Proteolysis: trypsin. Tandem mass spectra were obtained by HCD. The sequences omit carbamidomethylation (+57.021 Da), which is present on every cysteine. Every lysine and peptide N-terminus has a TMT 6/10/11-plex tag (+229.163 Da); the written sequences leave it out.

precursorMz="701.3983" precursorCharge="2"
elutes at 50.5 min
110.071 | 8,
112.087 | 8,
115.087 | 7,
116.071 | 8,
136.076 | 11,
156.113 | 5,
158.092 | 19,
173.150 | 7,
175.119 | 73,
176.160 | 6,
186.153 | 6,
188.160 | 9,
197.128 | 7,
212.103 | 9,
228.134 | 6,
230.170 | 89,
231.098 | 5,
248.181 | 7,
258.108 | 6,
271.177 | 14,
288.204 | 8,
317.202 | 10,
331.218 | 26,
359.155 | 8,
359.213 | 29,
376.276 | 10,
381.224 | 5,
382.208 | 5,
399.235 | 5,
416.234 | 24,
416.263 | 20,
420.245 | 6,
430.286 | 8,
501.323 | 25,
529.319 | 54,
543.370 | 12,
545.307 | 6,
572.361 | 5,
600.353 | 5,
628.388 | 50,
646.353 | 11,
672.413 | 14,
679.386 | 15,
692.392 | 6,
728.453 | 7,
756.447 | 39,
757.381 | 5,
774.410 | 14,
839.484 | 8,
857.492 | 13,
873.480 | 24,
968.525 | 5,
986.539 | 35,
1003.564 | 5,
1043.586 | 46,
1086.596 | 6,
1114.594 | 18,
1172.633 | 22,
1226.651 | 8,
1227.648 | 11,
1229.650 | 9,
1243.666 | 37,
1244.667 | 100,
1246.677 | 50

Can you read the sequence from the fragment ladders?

Converting the precursor at m/z 701.3983 (2+) to neutral mass gives 1400.782 Da.

The y series goes from the C-terminus, and its starting value is water plus a proton (19.018):
y1 175.119: +156.101 = R
y2 288.204: +113.085 = L/I
y3 416.263: +128.059 = Q
y4 545.307: +129.044 = E
y5 646.353: +101.046 = T
y6 774.410: +128.057 = Q
y7 873.480: +99.070 = V
y9 1043.586: +170.106 = a gap consistent with A + V, or G + L/I
From the final y ion to the whole peptide (MH+): 358.20 = E with the terminal +229.16

b ions: N-terminus first, starting mass one proton (1.007):
b1 359.213: +358.206 = E with the terminal +229.16
b2 416.234: +57.021 = G
b3 529.319: +113.085 = L/I
b4 628.388: +99.069 = V
b5 756.447: +128.059 = Q
b6 857.492: +101.045 = T
b7 986.539: +129.047 = E
b8 1114.594: +128.055 = Q
From the last b ion to the whole peptide (MH+ - H2O): 269.18 = a gap consistent with L/I + R

The peptide assignment is EGIVQTEQIR, for which the calculated mass is 1400.783 Da. Caveat: nothing in these steps tells L from I.

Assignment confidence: high
Labelled peaks: imm R-NH3 at 112.087; y1-NH3+ at 158.092; y1+ at 175.119; int. VQ at 228.134; intact tag at 230.170; int. TE at 231.098; int. EQ at 258.108; y2-NH3+ at 271.177; y2+ at 288.204; a1+ at 331.218; int. QTE at 359.155; b1+ at 359.213; y3-NH3+ at 399.235; b2+ at 416.234; y3+ at 416.263; a3+ at 501.323; b3+ at 529.319; y4+ at 545.307; b4+ at 628.388; y5+ at 646.353; p-H2O++ at 692.392; a5+ at 728.453; b5+ at 756.447; y6-NH3+ at 757.381; y6+ at 774.410; b6-H2O+ at 839.484; b6+ at 857.492; y7+ at 873.480; b7-H2O+ at 968.525; b7+ at 986.539; y9+ at 1043.586; a8+ at 1086.596; b8+ at 1114.594